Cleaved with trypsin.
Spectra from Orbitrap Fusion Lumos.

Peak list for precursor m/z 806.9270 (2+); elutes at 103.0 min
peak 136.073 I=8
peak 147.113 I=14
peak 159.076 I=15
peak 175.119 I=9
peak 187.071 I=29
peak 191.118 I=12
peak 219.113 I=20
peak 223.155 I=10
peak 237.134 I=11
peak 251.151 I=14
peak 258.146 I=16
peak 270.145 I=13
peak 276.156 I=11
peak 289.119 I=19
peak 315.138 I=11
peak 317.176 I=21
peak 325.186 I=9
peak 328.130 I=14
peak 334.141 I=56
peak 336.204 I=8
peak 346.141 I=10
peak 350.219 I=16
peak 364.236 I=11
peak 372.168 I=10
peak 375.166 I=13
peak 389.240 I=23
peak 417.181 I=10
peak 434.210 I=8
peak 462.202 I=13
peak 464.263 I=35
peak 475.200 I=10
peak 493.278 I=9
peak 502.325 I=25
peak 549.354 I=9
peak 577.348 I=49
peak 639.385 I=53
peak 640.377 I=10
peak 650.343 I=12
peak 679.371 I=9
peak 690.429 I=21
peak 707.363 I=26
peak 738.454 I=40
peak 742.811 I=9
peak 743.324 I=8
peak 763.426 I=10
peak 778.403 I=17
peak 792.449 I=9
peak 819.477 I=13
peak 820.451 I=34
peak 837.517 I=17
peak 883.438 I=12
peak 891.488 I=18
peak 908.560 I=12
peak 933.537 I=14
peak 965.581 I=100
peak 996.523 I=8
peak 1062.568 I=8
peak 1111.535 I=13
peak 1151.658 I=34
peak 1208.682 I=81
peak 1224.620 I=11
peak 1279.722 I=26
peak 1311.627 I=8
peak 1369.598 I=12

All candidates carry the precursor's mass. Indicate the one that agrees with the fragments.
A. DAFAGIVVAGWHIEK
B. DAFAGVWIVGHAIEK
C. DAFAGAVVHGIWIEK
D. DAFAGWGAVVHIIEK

DAFAGWGAVVHIIEK, option D. Series b and y, matched ions: 10 for A, 10 for B, 10 for C and 17 for D.

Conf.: high
Peak assignments: y9 at 965.581, y11 at 1208.682, b3 at 334.141, y5 at 639.385, y6 at 738.454, y10 at 1151.658, b2 at 187.071, y12 at 1279.722, y4 at 502.325, y3 at 389.240, int. AF at 219.113, y7 at 837.517, y2-H2O at 258.146, int. VHI at 350.219, a2 at 159.076, int. HI at 251.151, y1 at 147.113, b5 at 462.202, b11 at 1111.535, y8 at 908.560, int. AF-CO at 191.118, b12 at 1224.620, int. VH at 237.134, y2 at 276.156, int. HII at 364.236, int. HI-CO at 223.155, int. AGWG at 372.168, int. HIIE at 493.278, int. VVH at 336.204